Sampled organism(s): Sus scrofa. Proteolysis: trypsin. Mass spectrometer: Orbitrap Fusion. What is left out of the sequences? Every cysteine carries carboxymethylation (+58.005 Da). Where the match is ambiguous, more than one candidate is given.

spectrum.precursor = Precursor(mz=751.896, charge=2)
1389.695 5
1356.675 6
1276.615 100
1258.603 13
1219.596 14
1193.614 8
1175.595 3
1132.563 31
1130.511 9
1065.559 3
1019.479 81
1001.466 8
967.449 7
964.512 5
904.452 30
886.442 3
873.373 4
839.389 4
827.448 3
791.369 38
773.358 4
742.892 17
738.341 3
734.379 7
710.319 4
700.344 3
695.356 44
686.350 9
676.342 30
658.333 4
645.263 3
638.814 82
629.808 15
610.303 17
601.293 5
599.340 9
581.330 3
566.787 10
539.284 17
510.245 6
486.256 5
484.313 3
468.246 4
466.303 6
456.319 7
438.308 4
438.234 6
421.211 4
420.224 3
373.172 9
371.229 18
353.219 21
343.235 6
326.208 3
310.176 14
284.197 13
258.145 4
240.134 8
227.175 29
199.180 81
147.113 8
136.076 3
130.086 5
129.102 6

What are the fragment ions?
147.11 [y1 +K], 310.18 [y2 +Y], 438.23 [y3 +Q], 539.28 [y4 +T], 676.34 [y5 +H], 791.37 [y6 +D], 904.45 [y7 +I], 1019.48 [y8 +D], 510.25 [y8++], 1132.56 [y9 +I], 566.79 [y9++], 1219.60 [y10 +S], 610.30 [y10++], 1276.62 [y11 +G], 638.81 [y11++], 1389.70 [y12 +L], 695.36 [y12++], 227.18 [b2 +LL], 284.20 [b3 +G], 371.23 [b4 +S], 484.31 [b5 +I], 599.34 [b6 +D], 827.45 [b8 +ID], 964.51 [b9 +H], 1065.56 [b10 +T], 1193.61 [b11 +Q], 1356.68 [b12 +Y], 129.10 [y1-H2O], 130.09 [y1-NH3], 420.22 [y3-H2O], 421.21 [y3-NH3], 658.33 [y5-H2O], 773.36 [y6-H2O], 886.44 [y7-H2O], 1001.47 [y8-H2O], 601.29 [y10-H2O++], 1258.60 [y11-H2O], 629.81 [y11-H2O++], 686.35 [y12-H2O++], 353.22 [b4-H2O], 466.30 [b5-H2O], 581.33 [b6-H2O], 199.18 [a2], 343.24 [a4], 456.32 [a5], 742.89 [precursor-H2O++], 240.13 [internal LGS-H2O], 258.15 [internal LGS], 373.17 [internal GSID], 136.08 [imm Y]

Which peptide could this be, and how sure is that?
LLGSIDIDHTQYK, probability 0.99